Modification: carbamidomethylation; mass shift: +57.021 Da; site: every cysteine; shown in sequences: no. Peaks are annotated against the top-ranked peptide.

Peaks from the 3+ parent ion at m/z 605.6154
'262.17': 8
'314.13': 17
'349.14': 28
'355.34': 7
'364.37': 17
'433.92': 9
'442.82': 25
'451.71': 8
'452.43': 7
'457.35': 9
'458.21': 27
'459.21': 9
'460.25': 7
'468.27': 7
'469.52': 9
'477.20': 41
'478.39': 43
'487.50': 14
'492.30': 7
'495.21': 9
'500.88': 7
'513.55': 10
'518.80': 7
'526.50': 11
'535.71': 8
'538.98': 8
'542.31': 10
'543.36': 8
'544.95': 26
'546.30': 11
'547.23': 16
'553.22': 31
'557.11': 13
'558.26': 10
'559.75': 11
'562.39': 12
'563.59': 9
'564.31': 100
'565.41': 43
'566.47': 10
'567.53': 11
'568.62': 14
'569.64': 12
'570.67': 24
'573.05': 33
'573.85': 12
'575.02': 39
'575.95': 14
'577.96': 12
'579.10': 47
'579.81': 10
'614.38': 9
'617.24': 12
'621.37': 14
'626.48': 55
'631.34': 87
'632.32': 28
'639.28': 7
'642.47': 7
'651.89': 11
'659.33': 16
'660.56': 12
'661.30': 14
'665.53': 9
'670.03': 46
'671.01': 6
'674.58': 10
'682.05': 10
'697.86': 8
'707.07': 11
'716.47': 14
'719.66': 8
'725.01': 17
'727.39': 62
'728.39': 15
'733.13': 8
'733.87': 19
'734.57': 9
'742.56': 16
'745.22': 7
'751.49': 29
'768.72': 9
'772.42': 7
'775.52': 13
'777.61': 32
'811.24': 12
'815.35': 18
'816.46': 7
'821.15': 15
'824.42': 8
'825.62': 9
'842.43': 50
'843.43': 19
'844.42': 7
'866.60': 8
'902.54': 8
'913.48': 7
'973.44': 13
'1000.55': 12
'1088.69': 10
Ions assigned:
| m/z | ion |
|---|---|
| 262.17 | y2 +SR |
| 349.14 | y3 +S |
| 477.20 | y4 +Q |
| 564.31 | y5 +S |
| 727.39 | y6 +Y |
| 842.43 | y7 +D |
| 913.48 | y8 +A |
| 457.35 | y8 2+ |
| 500.88 | y9 2+ +S |
| 674.58 | y12 2+ +YPS |
| 751.49 | y14 2+ +PG |
| 314.13 | b3 +KGQ |
| 468.27 | b5 +PG |
| 631.34 | b6 +Y |
| 902.54 | b9 +PSS |
| 451.71 | b9 2+ |
| 973.44 | b10 +A |
| 487.50 | b10 2+ |
| 544.95 | b11 2+ +D |
| 626.48 | b12 2+ +Y |
| 670.03 | b13 2+ +S |
| 733.87 | b14 2+ +Q |
| 777.61 | b15 2+ +S |
| 821.15 | b16 2+ +S |
| 546.30 | y5-H2O |
| 547.23 | y5-NH3 |
| 824.42 | y7-H2O |
| 478.39 | b10-H2O 2+ |
| 815.35 | b8 or y15 2+ |
| 565.41 | y5 13C |
| 632.32 | b6 13C |
| 843.43 | y7 13C |
Suggested sequence: KGQPGYPSSADYSQSSR
How sure: very high, 99%
Mods: none
Chemical formula: C76H115N23O29
From protein: Protein bassoon (Bsn, O88737)
Organism: Mus musculus
Order taken from the database: K1-Q3, P4-G5, P7-S8

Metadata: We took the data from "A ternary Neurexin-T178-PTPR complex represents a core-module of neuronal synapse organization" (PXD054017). Species in the dataset: Mus musculus and Rattus norvegicus. Conditions of this sample: material: brain membrane fraction; treatment: affinity purification with anti-RTN4R; method: Orbitrap Elite, CID top10. Digested with trypsin. The fragment scans are low resolution (about ±0.5 m/z).